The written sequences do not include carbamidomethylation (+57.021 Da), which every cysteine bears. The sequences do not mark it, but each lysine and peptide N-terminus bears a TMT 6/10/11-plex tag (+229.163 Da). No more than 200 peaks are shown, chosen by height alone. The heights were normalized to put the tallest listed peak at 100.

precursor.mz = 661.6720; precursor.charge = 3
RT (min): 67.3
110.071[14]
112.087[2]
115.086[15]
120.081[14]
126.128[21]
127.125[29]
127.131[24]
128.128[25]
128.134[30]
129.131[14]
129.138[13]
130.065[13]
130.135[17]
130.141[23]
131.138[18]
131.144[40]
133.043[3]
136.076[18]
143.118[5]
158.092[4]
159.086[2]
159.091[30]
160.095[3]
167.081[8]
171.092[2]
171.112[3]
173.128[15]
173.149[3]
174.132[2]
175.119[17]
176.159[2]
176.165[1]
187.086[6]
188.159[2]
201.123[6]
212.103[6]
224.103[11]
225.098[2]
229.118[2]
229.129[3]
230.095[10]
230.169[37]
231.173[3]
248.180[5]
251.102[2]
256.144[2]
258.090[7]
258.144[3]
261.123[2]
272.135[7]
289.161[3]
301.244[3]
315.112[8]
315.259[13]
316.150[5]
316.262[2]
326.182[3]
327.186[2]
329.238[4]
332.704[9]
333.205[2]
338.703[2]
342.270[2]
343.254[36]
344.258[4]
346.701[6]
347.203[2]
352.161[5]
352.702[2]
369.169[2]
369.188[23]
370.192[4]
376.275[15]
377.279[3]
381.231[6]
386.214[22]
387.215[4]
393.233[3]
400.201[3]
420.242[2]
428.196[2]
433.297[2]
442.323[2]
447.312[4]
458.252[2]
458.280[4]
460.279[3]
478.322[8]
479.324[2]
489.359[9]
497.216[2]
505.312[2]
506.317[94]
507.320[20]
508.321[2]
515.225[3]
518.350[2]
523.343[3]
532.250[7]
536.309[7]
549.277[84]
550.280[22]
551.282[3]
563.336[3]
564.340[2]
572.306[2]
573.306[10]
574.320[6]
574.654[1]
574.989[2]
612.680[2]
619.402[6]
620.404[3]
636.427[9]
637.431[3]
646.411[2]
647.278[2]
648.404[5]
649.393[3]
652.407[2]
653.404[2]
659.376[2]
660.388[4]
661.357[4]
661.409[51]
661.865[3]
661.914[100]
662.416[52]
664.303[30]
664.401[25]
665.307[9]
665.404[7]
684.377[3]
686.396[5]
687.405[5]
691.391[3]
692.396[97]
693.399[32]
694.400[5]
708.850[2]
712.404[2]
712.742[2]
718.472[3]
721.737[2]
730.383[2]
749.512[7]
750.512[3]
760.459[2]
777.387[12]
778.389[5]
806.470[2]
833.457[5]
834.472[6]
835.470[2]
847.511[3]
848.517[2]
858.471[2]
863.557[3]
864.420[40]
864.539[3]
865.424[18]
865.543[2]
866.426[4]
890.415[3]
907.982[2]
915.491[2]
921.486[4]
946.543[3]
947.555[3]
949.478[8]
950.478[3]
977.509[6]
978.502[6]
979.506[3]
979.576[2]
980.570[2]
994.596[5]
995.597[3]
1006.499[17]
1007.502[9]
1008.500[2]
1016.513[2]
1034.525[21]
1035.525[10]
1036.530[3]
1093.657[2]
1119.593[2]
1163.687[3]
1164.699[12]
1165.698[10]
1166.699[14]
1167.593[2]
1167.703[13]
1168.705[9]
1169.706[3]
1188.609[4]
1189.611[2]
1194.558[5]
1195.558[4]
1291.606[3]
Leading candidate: IYWPCGLSIDYPNR, secure, 99%
Molecular formula: C89[13C]4H136N21[15N]O24S
Calculated monoisotopic mass: 1981.9923 Da
Mass error: +0.9 ppm
Matched intensity: 64%
Bonds covered: 13 of 13
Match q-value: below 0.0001
Source protein: Low-density lipoprotein receptor-related protein 2 (Lrp2, A2ARV4)
Position in protein: 1598-1611
Taxon: Mus musculus
Observed mass: 1981.994 Da
Peaks accounted for:
ion	m/z
y1	175.119
y2	289.161
y3	386.214
y4	549.277
y5	664.303
y6	777.387
y7	864.420
y8	977.509
y9	1034.525
y10	1194.558
y11	1291.606
b1	343.254
b2	506.317
b3	692.396
b5	949.478
b6	1006.499
b7	1119.593
y1-NH3	158.092
y2-NH3	272.135
y3-NH3	369.188
y4-NH3	532.250
y5-NH3	647.278
y9-H2O	1016.513
b8-H2O	1188.609
a1	315.259
a2	478.322
a3	664.401
a5	921.486
a6	978.502
int(GL-CO)	143.118
int(GL)	171.112
int(LS-CO)	173.128
int(LS)	201.123
int(PN)	212.103
int(ID)	229.118
int(PC-CO)	230.095
int(PC)	258.090
int(GLS)	258.144
int(YP)	261.123
int(PCG)	315.112
int(SID)	316.150
int(PCGL)	428.196
int(PCGLS)	515.225
Imm-R-NH3	112.087
Imm-C(cam)	133.043
Imm-Y	136.076
Imm-W	159.091
whole tag	230.169
reporter	126.128
reporter	127.125
reporter	127.131
reporter	128.128
reporter	128.134
reporter	129.131
reporter	129.138
reporter	130.135
reporter	130.141
reporter	131.138
reporter	131.144
Imm-W+i	160.095
int(LS-CO)+i	174.132
whole tag+i	231.173
a1+i	316.262
b1+i	344.258
y3-NH3+i	370.192
y3+i	387.215
a2+i	479.324
b2+i	507.320
b2+2i	508.321
y4+i	550.280
y4+2i	551.282
y5+i	665.307
a3+i	665.404
b3+i	693.399
b3+2i	694.400
y6+i	778.389
y7+i	865.424
y7+2i	866.426
b5+i	950.478
a6+i	979.506
b6+i	1007.502
b6+2i	1008.500
y9+i	1035.525
y9+2i	1036.530
b8-H2O+i	1189.611
y10+i	1195.558
Probable second peptide in the scan: VMNIFLK (2+, m/z 661.92): y1 376.275, b2 460.279, y2 489.359, b3 574.320, y3 636.427, b4 687.405, y4 749.512, b5 834.472, y5 863.557, b6 947.555, y6 994.596

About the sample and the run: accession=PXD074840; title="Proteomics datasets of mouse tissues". The sample was sourced from Mus musculus. Sample conditions: strain: C57BL/6N; sex: male and female mixed in TMT set. Proteolysis: trypsin. Note that the data were acquired on Orbitrap Exploris 240 with HCD fragmentation.